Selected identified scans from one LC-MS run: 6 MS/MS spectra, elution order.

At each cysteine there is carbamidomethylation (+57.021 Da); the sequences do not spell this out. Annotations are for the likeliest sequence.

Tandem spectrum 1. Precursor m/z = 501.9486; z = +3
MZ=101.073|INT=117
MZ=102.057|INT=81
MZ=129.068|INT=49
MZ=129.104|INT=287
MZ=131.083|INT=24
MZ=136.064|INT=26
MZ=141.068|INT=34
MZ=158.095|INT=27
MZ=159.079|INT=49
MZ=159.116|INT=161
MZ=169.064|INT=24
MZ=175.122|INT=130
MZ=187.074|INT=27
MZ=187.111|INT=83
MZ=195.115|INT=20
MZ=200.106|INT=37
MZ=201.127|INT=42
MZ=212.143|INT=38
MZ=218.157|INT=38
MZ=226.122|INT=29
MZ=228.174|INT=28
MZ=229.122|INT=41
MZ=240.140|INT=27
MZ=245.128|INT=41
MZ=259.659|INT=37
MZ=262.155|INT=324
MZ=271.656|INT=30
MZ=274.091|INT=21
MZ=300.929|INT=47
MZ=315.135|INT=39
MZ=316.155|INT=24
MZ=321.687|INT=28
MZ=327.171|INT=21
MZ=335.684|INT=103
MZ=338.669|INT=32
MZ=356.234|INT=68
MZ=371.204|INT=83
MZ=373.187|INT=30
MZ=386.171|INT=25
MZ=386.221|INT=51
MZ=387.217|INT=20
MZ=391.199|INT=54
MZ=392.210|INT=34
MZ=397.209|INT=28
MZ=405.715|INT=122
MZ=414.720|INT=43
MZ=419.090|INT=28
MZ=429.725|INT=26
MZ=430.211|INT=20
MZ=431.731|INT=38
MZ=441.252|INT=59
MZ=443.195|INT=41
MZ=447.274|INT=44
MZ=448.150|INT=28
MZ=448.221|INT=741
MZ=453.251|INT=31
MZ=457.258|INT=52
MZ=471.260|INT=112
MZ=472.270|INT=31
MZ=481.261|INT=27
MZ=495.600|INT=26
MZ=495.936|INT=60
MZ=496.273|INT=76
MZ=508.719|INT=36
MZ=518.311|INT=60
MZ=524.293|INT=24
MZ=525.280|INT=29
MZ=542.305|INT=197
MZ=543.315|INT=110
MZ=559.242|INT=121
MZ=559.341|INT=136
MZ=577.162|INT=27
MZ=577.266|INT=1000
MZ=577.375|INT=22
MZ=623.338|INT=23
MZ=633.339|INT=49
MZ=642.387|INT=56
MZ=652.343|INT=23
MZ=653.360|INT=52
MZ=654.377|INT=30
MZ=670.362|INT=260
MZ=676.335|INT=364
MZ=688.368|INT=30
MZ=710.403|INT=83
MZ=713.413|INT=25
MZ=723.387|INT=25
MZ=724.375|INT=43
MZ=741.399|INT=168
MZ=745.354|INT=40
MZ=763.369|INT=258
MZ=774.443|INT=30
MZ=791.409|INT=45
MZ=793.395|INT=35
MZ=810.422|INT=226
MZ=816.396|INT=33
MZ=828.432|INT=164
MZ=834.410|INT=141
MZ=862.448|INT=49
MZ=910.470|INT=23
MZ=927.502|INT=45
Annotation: y1-NH3 158.095 | y1 175.122 | b2-H2O 212.143 | y5^2+ 259.659 | b3-H2O 327.171 | y9^2+ 431.731 | y4 447.274 | y10^2+ 481.261 | precursor-H2O^3+ 495.936 | precursor-NH3^3+ 496.273 | y5 518.311 | b5 543.315 | y6 633.339 | b6 642.387 | y14^2+ 688.368 | y8 791.409 | y9 862.448
Candidate: KTDVVVAGTDAGSKR [strong, 90%]
Mods: none
Bonds covered: 8 of 14
Protein's organism: Brochothrix thermosphacta
Precursor neutral mass: 1502.824 Da

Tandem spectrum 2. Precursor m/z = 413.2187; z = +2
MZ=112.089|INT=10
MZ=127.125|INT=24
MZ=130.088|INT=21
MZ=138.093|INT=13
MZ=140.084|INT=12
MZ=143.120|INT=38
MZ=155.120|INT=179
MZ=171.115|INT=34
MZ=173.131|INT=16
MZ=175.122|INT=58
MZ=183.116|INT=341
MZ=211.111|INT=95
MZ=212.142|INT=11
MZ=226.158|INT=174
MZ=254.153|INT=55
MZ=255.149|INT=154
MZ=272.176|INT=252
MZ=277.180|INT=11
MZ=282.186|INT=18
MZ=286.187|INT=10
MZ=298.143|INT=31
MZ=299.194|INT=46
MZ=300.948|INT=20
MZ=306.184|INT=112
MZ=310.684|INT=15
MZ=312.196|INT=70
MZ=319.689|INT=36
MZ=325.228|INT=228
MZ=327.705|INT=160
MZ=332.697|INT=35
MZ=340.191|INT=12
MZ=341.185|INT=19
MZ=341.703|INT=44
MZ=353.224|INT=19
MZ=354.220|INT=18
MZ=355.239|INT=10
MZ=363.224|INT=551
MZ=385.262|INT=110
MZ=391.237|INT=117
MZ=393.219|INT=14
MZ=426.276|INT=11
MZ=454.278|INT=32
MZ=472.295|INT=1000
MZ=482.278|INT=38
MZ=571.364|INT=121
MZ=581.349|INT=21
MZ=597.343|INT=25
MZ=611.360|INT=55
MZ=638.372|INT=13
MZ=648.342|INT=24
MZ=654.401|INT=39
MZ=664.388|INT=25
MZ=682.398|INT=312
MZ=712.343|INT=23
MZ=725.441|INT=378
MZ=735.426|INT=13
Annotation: y1-NH3 130.088 | a2 143.120 | b2 171.115 | y3 393.219 | y6 712.343
Candidate: LGDFM(+15.99)VK [strong, 90%]
Mods: oxidation on M5
Bonds covered: 3 of 6
Precursor neutral mass: 824.423 Da

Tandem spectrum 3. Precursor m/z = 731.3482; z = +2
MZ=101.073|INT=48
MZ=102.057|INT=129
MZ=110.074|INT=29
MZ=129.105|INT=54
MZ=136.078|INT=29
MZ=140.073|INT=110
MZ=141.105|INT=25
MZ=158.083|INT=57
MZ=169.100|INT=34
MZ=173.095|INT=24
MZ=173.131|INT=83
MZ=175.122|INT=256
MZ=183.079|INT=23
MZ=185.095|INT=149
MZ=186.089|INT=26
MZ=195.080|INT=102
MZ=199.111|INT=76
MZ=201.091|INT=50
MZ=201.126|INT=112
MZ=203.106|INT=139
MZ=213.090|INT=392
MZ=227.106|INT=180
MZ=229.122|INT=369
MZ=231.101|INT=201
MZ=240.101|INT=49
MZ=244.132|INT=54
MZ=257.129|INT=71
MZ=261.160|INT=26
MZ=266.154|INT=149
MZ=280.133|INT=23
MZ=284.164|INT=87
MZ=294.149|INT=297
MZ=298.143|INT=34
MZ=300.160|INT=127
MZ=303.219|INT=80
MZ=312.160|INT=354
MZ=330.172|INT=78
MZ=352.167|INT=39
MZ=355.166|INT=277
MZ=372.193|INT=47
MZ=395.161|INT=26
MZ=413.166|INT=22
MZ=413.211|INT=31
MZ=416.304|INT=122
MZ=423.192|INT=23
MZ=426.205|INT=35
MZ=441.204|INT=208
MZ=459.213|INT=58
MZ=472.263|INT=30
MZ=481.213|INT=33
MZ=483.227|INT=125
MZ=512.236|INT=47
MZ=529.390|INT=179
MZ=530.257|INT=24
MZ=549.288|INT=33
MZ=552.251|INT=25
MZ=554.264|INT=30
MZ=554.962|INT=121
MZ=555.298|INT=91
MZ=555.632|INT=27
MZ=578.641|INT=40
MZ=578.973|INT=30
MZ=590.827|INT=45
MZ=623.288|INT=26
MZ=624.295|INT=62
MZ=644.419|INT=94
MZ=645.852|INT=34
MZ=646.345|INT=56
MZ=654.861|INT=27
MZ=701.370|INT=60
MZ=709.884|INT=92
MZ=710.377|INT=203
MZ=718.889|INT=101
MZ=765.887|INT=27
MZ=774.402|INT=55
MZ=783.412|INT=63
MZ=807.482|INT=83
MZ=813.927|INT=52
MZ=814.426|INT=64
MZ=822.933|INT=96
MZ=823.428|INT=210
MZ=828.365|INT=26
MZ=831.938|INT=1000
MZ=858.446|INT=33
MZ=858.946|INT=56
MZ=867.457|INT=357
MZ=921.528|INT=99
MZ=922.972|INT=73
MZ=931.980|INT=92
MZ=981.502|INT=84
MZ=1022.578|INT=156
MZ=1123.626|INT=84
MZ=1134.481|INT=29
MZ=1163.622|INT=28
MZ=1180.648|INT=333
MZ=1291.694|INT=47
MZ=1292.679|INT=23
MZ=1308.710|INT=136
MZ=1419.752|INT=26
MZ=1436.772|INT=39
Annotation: imm. E 102.057 | imm. H 110.074 | y1-H2O 129.105 | y2-NH3 244.132 | y2 261.160 | b3 352.167 | b4 481.213 | b5 552.251 | y10^2+ 624.295 | b7 828.365
Candidate: VDHEAFEIEMNK [strong, 90%]
Mods: none
Bonds covered: 6 of 11
Protein's organism: Brochothrix thermosphacta
Precursor neutral mass: 1460.682 Da
Likely interfering peptide: ETVEAPEQQGTTNYDILKR (3+), giving y1 175.122 | b2 231.101 | y2 303.219 | b3 330.172 | y3 416.304 | b4 459.213 | y4 529.390 | b5 530.257 | y5 644.419 | y6 807.482 | y7 921.528 | y8 1022.578 | y9 1123.626 | y10 1180.648 | y11 1308.710 | y12 1436.772

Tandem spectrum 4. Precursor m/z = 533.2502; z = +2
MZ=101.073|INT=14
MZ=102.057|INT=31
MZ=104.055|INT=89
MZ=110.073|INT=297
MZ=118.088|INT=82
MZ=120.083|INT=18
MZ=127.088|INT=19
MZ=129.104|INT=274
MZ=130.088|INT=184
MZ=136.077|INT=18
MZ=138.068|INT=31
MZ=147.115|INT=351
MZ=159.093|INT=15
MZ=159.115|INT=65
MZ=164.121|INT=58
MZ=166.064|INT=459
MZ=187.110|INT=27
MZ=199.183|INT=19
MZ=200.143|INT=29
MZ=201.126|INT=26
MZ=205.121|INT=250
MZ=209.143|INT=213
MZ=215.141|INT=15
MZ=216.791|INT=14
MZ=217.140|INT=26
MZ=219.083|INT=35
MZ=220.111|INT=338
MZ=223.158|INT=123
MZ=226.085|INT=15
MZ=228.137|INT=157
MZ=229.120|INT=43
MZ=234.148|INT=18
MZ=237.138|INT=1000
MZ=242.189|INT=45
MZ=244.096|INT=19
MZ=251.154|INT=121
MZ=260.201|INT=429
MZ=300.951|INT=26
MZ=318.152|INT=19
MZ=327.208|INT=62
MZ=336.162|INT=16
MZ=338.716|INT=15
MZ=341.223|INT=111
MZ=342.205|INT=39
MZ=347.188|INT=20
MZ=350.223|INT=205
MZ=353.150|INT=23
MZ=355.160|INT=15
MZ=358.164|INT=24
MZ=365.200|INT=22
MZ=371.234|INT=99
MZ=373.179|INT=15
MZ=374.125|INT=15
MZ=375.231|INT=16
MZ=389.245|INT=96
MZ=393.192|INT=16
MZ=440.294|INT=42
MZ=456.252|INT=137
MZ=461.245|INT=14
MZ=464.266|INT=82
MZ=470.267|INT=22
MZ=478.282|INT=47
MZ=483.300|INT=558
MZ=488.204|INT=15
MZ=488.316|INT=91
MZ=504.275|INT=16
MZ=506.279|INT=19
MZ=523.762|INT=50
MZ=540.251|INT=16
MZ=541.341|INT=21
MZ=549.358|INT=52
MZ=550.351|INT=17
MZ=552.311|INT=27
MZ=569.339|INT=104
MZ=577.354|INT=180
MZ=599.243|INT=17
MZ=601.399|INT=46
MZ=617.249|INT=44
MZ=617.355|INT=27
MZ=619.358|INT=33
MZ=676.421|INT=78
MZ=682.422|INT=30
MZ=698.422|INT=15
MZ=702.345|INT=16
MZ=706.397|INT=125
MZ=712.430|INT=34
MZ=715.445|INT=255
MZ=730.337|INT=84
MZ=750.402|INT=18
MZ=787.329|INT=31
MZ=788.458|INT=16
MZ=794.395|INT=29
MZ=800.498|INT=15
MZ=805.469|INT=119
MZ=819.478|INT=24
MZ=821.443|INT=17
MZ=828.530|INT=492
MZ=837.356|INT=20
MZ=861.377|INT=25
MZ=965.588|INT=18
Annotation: imm. E 102.057 | imm. M 104.055 | y1 118.088 | y2-H2O 187.110 | y2 205.121 | y3-H2O 318.152 | y3 336.162 | b3-H2O 355.160 | b3 373.179 | b4 488.204 | b5-H2O 599.243 | b5 617.249 | a6 702.345 | b6 730.337 | b7 861.377
Candidate: DKEDEIMSV [strong, 90%]
Mods: none
Bonds covered: 6 of 8
Protein's organism: Brochothrix thermosphacta
Precursor neutral mass: 1064.486 Da
Likely interfering peptide: VHINIVEIK (2+), giving y1 147.115 | b2 237.138 | y2 260.201 | b3 350.223 | y3 389.245 | b4 464.266 | y4 488.316 | b5 577.354 | y5 601.399 | b6 676.421 | y6 715.445 | b7 805.469 | y7 828.530 | y8 965.588

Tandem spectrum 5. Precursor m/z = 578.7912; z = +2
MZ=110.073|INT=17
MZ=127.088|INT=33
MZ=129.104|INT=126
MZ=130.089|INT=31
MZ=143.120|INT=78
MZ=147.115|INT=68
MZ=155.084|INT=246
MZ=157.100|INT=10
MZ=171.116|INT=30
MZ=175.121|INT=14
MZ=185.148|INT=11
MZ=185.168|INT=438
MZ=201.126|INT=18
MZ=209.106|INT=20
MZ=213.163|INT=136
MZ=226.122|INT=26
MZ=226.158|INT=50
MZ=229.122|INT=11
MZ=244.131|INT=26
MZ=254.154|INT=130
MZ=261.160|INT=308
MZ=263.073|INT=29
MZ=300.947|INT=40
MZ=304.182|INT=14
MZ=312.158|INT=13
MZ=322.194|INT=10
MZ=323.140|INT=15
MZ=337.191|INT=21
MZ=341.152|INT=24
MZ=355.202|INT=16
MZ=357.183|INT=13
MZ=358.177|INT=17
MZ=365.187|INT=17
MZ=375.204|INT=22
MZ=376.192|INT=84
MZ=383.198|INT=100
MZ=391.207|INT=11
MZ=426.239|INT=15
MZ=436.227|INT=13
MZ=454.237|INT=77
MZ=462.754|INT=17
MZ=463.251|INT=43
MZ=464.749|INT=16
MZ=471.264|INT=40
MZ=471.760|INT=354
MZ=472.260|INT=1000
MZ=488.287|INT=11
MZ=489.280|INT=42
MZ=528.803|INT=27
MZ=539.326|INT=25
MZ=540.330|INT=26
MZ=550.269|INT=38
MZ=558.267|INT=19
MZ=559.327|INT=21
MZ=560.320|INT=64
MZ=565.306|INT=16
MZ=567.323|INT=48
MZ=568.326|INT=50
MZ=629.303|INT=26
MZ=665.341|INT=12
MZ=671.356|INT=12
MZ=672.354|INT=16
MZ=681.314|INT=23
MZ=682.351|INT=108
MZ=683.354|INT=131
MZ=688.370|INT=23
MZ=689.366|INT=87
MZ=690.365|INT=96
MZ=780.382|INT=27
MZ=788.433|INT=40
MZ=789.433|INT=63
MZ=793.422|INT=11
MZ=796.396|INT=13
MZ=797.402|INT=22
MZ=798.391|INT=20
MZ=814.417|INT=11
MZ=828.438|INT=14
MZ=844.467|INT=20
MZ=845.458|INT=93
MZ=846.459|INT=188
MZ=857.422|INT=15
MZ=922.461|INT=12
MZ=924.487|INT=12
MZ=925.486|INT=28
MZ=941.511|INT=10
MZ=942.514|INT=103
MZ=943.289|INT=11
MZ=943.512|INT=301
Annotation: y1-H2O 129.104 | y1-NH3 130.089 | a2 143.120 | y1 147.115 | b2 171.116 | y4 558.267 | y5-CH4SO 565.306 | y5 629.303 | b7-H2O 682.351 | y7-CH4SO 793.422 | y7 857.422 | y8-CH4SO 922.461
Candidate: GIEDIATM(+15.99)YK [strong, 90%]
Mods: oxidation on M8
Bonds covered: 5 of 9
Protein's organism: Brochothrix thermosphacta
Precursor neutral mass: 1155.568 Da
Likely interfering peptide: VLPGVEALNNK (2+), giving b2 213.163 | y2 261.160 | y3 375.204 | y4 488.287 | y5 559.327 | y6 688.370 | y8 844.467

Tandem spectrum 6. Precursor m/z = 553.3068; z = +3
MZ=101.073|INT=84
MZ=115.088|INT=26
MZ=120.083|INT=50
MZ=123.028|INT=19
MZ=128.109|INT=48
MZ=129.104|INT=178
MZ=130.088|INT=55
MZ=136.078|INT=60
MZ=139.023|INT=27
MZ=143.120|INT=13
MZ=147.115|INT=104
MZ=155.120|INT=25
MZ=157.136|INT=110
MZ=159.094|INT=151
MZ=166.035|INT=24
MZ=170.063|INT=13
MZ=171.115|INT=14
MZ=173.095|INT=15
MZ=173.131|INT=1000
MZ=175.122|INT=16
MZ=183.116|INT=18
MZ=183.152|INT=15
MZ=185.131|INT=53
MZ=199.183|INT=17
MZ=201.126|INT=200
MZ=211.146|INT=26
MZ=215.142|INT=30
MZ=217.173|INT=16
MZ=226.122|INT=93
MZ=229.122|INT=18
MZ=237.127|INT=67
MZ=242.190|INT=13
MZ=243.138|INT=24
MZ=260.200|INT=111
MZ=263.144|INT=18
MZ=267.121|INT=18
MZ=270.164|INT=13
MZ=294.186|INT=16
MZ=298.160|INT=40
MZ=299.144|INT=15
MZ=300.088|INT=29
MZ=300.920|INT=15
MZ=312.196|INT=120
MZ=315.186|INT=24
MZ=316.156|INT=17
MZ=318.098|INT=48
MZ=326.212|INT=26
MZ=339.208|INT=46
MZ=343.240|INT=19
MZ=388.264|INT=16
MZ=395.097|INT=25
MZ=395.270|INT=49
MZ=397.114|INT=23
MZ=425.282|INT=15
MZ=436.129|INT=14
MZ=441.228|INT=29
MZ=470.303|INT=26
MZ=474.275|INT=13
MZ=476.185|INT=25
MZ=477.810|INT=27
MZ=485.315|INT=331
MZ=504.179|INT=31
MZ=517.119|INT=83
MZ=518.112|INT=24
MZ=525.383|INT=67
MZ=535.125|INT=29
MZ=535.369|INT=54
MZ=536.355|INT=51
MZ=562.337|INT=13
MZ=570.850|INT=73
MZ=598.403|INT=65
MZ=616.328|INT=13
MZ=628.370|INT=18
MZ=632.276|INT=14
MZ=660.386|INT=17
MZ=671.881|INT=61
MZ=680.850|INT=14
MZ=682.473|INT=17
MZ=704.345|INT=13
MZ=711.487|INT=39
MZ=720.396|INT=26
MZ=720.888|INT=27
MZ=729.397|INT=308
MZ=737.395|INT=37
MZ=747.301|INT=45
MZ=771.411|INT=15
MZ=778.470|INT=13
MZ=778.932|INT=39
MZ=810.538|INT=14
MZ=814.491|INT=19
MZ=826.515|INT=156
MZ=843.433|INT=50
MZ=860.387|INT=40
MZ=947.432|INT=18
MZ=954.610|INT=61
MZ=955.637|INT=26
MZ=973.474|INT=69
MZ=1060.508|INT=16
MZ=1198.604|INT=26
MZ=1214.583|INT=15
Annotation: imm. Q 101.073 | y1-H2O 129.104 | y1-NH3 130.088 | y1 147.115 | imm. W 159.094 | a2 173.131 | b2-H2O 183.116 | int. LP-CO 183.152 | b2 201.126 | int. LP 211.146 | int. PQ 226.122 | int. DI 229.122 | y2-H2O 242.190 | y2 260.200 | int. DSD-H2O 300.088 | int. WK 315.186 | b3 316.156 | int. DSD 318.098 | int. LPQ 339.208 | y3 388.264 | int. KDIL 470.303 | y8^2+ 477.810 | y4 485.315 | int. DSDW 504.179 | y9-NH3^2+ 562.337 | y9^2+ 570.850 | y5 598.403 | y10^2+ 628.370 | y11^2+ 671.881 | y6 711.487 | y12-H2O^2+ 720.396 | y12-NH3^2+ 720.888 | y12^2+ 729.397 | y13^2+ 778.932 | y7 826.515 | b8 947.432 | y8 954.610 | b9 1060.508
Candidate: TVDSDWKDILPQIK [very strong, 99%]
Mods: none
Bonds covered: 13 of 13
Protein's organism: Brochothrix thermosphacta
Precursor neutral mass: 1656.899 Da

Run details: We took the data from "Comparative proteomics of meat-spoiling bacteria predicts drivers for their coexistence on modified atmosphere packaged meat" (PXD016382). Experimental condition: material: bacterial cells; medium: meat simulation medium; time: exponential growth phase. Cleaved with trypsin. Instrument = Q Exactive HF-X; fragmentation = HCD.